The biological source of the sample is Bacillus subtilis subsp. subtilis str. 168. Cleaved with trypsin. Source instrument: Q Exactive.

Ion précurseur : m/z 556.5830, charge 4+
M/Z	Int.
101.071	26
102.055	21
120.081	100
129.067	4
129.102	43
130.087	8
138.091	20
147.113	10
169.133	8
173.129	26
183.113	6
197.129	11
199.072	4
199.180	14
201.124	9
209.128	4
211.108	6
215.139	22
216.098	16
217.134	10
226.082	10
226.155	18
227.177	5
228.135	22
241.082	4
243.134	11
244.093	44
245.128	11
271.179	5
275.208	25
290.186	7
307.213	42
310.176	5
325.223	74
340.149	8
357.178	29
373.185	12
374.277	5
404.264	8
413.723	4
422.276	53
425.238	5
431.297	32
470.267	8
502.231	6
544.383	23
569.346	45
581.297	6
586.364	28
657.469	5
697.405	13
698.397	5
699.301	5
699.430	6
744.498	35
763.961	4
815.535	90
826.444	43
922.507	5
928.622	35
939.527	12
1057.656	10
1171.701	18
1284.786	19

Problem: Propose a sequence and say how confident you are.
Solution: KPVPFQELLNEIASLLGVKK 99%

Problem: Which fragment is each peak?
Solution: immonium Q (101.071); immonium E (102.055); immonium F (120.081); y1-H2O (129.102); y1-NH3 (130.087); y1 (147.113); internal-PV-CO (169.133); internal-SL-CO (173.129); internal-SL-H2O (183.113); internal-PV (197.129); internal-LL-CO (199.180); internal-SL (201.124); b2-NH3 (209.128); internal-EL-CO (215.139); internal-NE-CO (216.098); internal-PF-CO (217.134); internal-NE-H2O (226.082); b2 (226.155); internal-LL (227.177); internal-LN (228.135); internal-EL (243.134); internal-NE (244.093); internal-PF (245.128); y2 (275.208); b3-H2O (307.213); b3 (325.223); internal-LNE (357.178); internal-PFQ (373.185); y3 (374.277); b4-H2O (404.264); b7^2 (413.723); b4 (422.276); y4 (431.297); b8^2 (470.267); internal-PFQE (502.231); y5 (544.383); b5 (569.346); y11^2 (586.364); y6 (657.469); b6 (697.405); y13^2 (699.430); y7 (744.498); y14^2 (763.961); y8 (815.535); b7 (826.444); b8-NH3 (922.507); y9 (928.622); b8 (939.527); y10 (1057.656); y11 (1171.701); y12 (1284.786)

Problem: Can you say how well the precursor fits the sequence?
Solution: We calculate m/z 556.5832, so the error is -0.4 ppm.

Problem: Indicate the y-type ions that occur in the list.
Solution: y1, y2, y3, y4, y5, y6, y7, y8, y9, y10, y11, y12, y13 and y14.